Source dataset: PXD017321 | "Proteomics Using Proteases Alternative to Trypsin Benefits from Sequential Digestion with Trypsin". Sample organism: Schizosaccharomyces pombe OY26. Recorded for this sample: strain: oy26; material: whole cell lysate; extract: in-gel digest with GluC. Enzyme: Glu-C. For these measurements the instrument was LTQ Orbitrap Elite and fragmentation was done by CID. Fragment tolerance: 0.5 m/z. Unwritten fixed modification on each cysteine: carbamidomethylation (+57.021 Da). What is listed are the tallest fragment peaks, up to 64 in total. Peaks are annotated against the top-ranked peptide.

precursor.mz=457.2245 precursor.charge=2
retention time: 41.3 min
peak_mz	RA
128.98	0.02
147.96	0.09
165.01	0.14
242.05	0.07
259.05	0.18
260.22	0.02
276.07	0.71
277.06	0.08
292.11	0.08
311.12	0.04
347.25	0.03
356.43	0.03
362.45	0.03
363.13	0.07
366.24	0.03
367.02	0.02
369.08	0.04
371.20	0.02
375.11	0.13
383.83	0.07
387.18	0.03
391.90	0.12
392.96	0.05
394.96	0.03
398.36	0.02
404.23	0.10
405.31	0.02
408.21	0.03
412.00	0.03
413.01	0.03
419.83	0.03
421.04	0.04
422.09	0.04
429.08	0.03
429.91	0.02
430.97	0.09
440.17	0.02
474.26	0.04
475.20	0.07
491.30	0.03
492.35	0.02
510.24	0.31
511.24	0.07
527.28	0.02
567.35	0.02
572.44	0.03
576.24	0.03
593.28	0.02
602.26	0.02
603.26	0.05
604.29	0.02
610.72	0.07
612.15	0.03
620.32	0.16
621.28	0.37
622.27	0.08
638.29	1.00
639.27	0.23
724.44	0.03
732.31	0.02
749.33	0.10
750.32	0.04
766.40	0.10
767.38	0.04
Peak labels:
- 147.96: y1
- 510.24: y4
- 638.29: y5
- 404.23: b3
- 475.20: b4
- 259.05: b2-NH3
- 387.18: b3-NH3
- 276.07: b2 or y2
- 620.32: y5-H2O or b5-H2O
- 621.28: b5-NH3 or y5-NH3
- 749.33: b6-NH3 or y6-NH3
- 766.40: y6 or b6
- 405.31: b3 iso1
- 511.24: y4 iso1
- 639.27: y5 iso1
Hits:
  FQQAYKE: 0.85
  FQQSYLQ: 0.15
Mods: none | Molecular formula: C42H60N10O13 | Calculated mass: 912.4341 Da | Bonds covered: 4 of 6 | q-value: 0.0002 | Protein match: NADP-specific glutamate dehydrogenase (gdh1, P78804) | Residues: 9-15 | Measured neutral mass: 912.434 Da